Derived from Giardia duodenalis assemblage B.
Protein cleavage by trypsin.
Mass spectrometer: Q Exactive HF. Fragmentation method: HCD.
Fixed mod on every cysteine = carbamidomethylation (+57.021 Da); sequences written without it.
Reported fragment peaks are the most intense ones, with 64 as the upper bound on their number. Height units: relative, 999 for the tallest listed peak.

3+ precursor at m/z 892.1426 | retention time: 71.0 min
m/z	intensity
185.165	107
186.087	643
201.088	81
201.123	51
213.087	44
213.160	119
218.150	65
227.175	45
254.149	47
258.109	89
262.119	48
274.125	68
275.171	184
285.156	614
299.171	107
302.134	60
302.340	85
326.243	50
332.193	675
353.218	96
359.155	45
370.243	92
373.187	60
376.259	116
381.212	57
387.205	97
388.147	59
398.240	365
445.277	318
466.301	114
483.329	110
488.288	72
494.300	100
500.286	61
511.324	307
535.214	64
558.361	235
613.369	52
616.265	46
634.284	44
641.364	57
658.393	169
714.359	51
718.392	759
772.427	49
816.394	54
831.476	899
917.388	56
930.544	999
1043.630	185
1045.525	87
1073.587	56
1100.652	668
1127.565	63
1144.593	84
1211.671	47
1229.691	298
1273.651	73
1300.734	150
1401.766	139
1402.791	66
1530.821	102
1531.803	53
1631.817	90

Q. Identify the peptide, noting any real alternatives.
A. GQVLLFNSADVETAEGIVLCLLGGAK
Estimated confidence: 99%

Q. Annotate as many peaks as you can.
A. 930.544: y9; 831.476: y8; 718.392: y7; 332.193: y4; 1100.652: y11; 186.087: b2; 285.156: b3; 398.240: b4; 445.277: y5; 511.324: b5; 1229.691: y12; 558.361: y6; 1043.630: y10; 275.171: y3; 658.393: b6; 1300.734: y13; 1401.766: y14; 213.160: VL internal; 483.329: a5; 185.165: VL-CO internal; 299.171: LGGA internal; 1530.821: y15; 494.300: b5-NH3; 387.205: LCL internal; 370.243: a4; 258.109: AEG internal; 1045.525: b10; 1144.593: b11; 201.088: AE internal; 1273.651: b12; 488.288: LLFN internal; 274.125: LC internal; 218.150: y2; 1127.565: b11-NH3; 302.134: ETA internal; 388.147: NSAD internal; 381.212: b4-NH3; 641.364: b6-NH3; 201.123: y2-NH3; 326.243: VLL internal; 262.119: FN internal; 1211.671: y12-H2O; 359.155: TAEG internal; 227.175: LL internal